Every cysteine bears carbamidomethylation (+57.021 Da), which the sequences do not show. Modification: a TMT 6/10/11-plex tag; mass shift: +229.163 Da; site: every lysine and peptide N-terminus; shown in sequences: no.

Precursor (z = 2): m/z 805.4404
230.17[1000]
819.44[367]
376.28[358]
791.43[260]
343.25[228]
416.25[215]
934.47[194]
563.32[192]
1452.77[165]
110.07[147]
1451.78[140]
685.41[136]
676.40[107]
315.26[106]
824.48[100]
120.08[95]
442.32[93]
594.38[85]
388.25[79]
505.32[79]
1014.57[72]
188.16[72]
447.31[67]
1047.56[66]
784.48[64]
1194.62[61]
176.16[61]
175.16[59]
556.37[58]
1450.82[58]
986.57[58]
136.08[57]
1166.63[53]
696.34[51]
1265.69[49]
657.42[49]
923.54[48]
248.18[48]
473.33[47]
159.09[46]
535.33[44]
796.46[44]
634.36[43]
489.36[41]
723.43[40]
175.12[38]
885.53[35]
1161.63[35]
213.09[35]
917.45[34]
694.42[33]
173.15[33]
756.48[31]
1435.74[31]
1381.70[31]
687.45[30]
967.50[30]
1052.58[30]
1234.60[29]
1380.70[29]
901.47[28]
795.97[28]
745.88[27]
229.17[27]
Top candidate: WFLN(+0.98)GQEEK
Posterior probability: 99%
Chemical formula: C69[13C]8H114N14[15N]2O21 | Mass error: +6.8 ppm | Residues whose order the peaks leave open: G5-Q6
Peaks accounted for: 376.28 y1 +K, 505.32 y2 +E, 634.36 y3 +E, 819.44 y5 +GQ, 934.47 y6 +N(+0.98), 1047.56 y7 +L, 1194.62 y8 +F, 416.25 b1 +W, 563.32 b2 +F, 676.40 b3 +L, 791.43 b4 +N(+0.98), 1234.60 b8, 917.45 y6-NH3, 388.25 a1, 535.33 a2, 120.08 immonium F, 159.09 immonium W, 230.17 intact tag

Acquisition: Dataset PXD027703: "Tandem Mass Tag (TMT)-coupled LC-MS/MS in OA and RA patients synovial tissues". Organism(s): Homo sapiens. Recorded for this sample: run type: fraction series; material: synovial tissue; mixed groups: rheumatoid arthritis pools and osteoarthritis pools; extract: high pH reversed-phase peptide fraction. enzyme=trypsin. MS2 spectra: HCD, acquired on Q Exactive.